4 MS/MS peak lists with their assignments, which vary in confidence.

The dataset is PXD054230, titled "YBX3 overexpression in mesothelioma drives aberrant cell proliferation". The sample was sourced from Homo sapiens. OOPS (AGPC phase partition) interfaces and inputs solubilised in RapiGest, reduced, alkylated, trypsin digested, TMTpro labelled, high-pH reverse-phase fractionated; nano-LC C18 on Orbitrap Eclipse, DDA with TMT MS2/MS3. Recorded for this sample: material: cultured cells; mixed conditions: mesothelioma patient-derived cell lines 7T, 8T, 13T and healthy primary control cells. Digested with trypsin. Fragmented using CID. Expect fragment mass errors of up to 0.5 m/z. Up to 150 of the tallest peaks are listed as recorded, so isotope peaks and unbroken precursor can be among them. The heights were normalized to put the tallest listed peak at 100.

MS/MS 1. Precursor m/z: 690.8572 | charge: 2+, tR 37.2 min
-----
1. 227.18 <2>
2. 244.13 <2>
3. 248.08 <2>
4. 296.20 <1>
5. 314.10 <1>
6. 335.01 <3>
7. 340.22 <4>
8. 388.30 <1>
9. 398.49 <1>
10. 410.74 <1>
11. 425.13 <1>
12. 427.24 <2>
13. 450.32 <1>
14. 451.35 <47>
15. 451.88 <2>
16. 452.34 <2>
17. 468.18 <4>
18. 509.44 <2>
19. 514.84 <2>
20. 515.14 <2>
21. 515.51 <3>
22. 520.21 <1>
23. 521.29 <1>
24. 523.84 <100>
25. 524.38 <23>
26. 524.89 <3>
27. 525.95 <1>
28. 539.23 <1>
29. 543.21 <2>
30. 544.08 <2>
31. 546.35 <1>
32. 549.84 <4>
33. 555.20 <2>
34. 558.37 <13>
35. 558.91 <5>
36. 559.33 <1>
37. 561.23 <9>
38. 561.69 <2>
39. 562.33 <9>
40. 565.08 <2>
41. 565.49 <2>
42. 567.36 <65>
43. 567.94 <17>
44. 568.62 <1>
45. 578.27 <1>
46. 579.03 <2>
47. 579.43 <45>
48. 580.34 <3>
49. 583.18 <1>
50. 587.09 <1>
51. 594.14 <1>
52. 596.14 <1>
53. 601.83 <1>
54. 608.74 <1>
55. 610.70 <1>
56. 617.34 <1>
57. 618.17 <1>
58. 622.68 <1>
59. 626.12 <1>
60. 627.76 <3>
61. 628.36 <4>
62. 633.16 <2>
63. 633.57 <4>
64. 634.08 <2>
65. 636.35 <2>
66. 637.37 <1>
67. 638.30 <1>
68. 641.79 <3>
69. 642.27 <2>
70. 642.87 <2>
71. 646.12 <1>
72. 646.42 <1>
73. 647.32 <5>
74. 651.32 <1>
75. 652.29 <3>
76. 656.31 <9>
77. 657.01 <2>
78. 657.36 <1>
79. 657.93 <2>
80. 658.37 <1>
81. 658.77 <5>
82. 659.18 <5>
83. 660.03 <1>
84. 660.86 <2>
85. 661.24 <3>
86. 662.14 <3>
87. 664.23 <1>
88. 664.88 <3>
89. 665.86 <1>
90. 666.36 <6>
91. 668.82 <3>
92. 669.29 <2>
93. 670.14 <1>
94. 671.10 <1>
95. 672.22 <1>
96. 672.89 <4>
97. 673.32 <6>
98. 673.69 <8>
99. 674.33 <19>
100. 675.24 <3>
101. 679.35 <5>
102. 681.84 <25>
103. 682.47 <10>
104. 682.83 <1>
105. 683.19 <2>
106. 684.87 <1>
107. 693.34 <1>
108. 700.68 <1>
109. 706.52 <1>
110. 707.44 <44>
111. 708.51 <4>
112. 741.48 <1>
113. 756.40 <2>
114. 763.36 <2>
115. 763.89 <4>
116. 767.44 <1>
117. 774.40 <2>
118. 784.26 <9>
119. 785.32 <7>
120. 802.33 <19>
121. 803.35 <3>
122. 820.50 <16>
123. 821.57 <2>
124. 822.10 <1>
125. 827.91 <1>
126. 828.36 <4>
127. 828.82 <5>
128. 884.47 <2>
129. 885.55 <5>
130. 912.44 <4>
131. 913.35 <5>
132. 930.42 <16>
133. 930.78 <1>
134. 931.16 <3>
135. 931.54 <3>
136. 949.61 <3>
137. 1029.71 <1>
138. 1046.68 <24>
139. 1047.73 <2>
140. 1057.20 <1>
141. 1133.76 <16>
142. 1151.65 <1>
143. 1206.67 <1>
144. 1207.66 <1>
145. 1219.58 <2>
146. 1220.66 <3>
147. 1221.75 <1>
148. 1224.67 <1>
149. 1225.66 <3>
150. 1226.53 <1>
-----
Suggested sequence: SC[Carbamidomethyl]SPELQQK[TMTpro] [0.99]
Peak assignments:
mz,ion
451.35,y1+ +K[TMTpro]
579.43,y2+ +Q
707.44,y3+ +Q
820.50,y4+ +L
949.61,y5+ +E
1046.68,y6+ +P
523.84,y6++
1133.76,y7+ +S
567.36,y7++
248.08,b2+ +SC[Carbamidomethyl]
561.23,b5+ +SPE
674.33,b6+ +L
802.33,b7+ +Q
930.42,b8+ +Q
562.33,y2-NH3+
558.37,y7-H2O++
543.21,b5-H2O+
656.31,b6-H2O+
784.26,b7-H2O+
912.44,b8-H2O+
913.35,b8-NH3+
681.84,precursor-H2O++
580.34,y2+ iso1
675.24,b6+ iso1
708.51,y3+ iso1
803.35,b7+ iso1
821.57,y4+ iso1
1047.73,y6+ iso1

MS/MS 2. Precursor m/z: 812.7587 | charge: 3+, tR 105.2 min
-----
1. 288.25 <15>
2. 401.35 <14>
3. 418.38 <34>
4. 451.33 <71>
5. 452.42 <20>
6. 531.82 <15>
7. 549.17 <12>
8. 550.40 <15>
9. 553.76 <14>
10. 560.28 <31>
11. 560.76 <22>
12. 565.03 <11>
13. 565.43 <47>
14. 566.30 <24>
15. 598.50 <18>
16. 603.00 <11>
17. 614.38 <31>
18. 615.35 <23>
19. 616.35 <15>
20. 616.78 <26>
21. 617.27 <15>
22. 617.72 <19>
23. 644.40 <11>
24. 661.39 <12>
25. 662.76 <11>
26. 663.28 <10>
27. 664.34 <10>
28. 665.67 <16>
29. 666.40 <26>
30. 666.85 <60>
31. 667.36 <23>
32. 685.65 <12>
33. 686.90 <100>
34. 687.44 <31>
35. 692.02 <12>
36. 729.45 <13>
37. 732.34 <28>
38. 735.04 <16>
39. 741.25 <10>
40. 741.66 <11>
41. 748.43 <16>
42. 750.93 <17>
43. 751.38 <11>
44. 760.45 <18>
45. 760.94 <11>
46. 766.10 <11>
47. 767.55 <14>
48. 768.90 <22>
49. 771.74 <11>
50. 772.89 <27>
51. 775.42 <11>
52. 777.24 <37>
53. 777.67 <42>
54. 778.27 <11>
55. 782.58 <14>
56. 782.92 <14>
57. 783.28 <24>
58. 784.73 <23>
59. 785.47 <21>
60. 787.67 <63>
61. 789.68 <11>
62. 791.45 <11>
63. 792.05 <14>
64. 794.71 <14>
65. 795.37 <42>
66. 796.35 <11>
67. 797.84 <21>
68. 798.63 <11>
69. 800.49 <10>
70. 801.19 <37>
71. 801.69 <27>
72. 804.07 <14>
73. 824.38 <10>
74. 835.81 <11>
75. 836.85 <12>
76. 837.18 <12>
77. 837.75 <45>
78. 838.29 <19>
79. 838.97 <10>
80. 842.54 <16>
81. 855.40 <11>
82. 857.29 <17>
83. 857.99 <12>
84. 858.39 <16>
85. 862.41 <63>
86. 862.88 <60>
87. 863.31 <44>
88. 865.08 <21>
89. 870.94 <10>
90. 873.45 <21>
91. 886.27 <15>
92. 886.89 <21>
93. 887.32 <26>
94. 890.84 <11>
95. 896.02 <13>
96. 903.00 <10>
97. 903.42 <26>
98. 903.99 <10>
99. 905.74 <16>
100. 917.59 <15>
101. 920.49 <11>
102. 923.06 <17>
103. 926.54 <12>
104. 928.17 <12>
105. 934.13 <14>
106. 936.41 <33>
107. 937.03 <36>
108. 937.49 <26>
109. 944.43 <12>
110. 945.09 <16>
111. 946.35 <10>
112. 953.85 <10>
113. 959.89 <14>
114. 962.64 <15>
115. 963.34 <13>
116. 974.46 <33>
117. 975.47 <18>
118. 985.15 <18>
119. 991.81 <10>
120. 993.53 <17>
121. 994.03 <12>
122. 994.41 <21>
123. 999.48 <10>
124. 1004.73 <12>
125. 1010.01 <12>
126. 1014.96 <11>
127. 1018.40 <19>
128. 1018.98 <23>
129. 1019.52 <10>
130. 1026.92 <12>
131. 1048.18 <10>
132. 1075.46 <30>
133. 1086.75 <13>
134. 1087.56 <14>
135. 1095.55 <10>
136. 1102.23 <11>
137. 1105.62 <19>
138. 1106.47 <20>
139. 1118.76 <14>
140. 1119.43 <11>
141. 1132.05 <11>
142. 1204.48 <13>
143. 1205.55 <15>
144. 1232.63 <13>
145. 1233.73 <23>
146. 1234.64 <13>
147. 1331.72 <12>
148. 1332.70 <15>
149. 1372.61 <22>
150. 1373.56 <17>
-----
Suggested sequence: [TMTpro]-MLLDPMGGIVMTN[Deamidated]DGNAILR [0.35]; alternatively [TMTpro]-MLLDPMGGIVMTNDGN[Deamidated]AILR [0.35]
Peak assignments for the first candidate:
mz,ion
288.25,y2+ +LR
401.35,y3+ +I
873.45,y8+
974.46,y9+ +T
1105.62,y10+ +M
1204.48,y11+ +V
603.00,y11++
944.43,y18++
549.17,b2+ +[TMTpro]-ML
777.67,b4+ +LD
1119.43,b8+
1232.63,b9+ +I
1331.72,b10+ +V
666.85,b10++
1075.46,b18++
975.47,y9+ iso1

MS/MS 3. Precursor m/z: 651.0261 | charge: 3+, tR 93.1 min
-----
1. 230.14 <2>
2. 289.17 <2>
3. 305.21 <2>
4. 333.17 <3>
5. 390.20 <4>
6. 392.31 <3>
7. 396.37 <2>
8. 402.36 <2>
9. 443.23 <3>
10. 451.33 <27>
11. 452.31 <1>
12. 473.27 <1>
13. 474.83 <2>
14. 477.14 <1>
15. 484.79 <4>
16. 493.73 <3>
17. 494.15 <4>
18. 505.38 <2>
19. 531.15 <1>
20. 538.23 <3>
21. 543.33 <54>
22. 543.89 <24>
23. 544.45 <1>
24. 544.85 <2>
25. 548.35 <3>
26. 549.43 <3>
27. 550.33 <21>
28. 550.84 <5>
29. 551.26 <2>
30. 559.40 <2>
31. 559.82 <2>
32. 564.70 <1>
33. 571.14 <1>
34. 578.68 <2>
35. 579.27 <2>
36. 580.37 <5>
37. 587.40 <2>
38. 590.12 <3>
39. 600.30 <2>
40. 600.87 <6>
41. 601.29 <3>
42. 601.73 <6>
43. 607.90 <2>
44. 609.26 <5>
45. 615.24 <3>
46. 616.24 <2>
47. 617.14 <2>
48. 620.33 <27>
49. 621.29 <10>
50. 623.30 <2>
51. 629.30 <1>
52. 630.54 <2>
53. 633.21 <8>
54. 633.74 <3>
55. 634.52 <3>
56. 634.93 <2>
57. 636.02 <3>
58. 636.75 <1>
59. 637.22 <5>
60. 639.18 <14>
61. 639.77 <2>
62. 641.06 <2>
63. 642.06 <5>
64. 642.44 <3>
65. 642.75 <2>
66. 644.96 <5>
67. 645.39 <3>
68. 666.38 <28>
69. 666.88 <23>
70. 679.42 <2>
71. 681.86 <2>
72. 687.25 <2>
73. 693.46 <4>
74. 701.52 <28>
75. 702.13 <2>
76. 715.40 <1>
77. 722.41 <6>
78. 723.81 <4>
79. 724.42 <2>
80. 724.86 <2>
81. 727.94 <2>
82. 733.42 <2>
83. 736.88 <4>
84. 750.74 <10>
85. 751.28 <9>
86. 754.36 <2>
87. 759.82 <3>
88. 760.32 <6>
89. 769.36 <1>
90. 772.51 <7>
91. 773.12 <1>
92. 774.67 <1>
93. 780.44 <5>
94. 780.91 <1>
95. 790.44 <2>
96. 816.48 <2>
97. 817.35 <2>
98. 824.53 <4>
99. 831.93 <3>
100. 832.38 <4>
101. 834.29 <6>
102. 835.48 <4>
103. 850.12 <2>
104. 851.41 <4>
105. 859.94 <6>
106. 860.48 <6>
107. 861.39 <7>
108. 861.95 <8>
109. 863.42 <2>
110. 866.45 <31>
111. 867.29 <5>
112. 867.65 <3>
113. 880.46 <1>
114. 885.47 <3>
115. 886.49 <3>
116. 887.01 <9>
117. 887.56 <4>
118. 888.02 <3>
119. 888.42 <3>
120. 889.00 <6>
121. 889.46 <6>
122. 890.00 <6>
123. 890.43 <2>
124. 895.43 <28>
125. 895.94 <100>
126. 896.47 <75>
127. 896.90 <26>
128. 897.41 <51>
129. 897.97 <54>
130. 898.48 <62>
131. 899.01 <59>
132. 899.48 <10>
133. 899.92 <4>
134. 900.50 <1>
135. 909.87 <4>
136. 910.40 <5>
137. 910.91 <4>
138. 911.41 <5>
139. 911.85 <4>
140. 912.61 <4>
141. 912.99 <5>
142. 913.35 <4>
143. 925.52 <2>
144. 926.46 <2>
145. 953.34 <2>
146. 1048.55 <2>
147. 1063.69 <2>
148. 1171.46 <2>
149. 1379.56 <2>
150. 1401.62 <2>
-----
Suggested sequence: [TMTpro]-SLDMDSIIAEVK[TMTpro] with a sodium ion in place of a proton (+21.982 Da) (unlocalised) [0.90]
Peak assignments:
mz,ion
451.33,y1+ +K[TMTpro]
550.33,y2+ +V
772.51,y4+ +AE[Cation:Na]
885.47,y5+ +I
543.33,y7++ +SI
600.87,y8++ +D
666.38,y9++ +M
780.44,y11++ +LD
392.31,b1+ +[TMTpro]-S
620.33,b3+ +LD
866.45,b5+ +MD
750.74,b11++
701.52,b10++ or y3+
452.31,y1+ iso1
621.29,b3+ iso1
867.29,b5+ iso1

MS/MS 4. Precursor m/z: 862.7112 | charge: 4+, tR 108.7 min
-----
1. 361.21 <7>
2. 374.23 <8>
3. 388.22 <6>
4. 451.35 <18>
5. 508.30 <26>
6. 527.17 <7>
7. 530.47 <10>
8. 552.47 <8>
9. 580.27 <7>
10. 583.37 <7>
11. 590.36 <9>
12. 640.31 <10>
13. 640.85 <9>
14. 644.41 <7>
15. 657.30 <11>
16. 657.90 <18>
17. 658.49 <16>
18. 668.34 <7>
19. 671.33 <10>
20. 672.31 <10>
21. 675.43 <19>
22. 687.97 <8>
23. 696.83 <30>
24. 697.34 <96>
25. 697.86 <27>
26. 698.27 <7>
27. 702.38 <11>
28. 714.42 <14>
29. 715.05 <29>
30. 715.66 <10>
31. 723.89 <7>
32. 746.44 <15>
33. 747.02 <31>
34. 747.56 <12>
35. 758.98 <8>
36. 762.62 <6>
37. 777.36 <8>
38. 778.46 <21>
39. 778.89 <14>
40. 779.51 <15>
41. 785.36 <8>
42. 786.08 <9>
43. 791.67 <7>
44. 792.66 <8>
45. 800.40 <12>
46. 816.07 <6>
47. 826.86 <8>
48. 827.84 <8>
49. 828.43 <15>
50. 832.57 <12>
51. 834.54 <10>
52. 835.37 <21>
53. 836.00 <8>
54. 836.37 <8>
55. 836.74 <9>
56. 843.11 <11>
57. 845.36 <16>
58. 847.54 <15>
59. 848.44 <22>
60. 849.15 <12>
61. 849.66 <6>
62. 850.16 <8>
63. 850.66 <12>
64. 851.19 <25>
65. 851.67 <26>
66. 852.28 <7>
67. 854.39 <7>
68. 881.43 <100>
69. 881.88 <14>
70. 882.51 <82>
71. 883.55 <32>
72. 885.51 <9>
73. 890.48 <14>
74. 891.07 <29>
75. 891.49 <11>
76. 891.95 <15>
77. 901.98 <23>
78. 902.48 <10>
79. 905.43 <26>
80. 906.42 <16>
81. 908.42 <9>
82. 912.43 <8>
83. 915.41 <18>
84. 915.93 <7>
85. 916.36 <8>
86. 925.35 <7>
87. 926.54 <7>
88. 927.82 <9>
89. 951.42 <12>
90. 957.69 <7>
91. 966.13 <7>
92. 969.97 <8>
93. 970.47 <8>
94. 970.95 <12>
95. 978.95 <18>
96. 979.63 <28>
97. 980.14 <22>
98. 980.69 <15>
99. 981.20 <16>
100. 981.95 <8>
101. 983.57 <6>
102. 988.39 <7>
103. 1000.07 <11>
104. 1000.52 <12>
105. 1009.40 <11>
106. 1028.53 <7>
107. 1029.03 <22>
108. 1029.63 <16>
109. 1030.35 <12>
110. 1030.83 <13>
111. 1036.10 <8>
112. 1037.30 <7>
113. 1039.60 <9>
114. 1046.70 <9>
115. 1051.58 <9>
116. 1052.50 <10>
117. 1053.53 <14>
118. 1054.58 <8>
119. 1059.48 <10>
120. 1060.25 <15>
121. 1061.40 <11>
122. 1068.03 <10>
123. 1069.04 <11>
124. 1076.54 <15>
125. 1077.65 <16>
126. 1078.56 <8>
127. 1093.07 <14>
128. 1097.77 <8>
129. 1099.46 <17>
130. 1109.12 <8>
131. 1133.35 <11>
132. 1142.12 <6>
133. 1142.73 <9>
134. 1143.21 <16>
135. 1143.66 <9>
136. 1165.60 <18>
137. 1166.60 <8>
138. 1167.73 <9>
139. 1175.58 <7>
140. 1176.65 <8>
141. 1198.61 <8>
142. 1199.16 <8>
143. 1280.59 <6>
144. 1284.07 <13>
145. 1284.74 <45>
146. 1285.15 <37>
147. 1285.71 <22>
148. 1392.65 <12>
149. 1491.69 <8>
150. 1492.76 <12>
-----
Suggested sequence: [TMTpro]-GDLEN[Deamidated]AFLNLVQC[Carbamidomethyl]IQNK[TMTpro]PLYFADR [0.95]
Peak assignments:
mz,ion
361.21,y3+ +ADR
508.30,y4+ +F
671.33,y5+ +Y
881.43,y7+ +PL
978.95,y13++
1028.53,y14++ +V
1142.12,y16++ +NL
1198.61,y17++ +L
590.36,b3+ +[TMTpro]-GDL
834.54,b5+ +EN[Deamidated]
905.43,b6+ +A
1052.50,b7+ +F
1165.60,b8+ +L
1392.65,b10+ +NL
1491.69,b11+ +V
890.48,b13++ +QC[Carbamidomethyl]
1068.03,b16++ +IQN
906.42,b6+ iso1
1166.60,b8+ iso1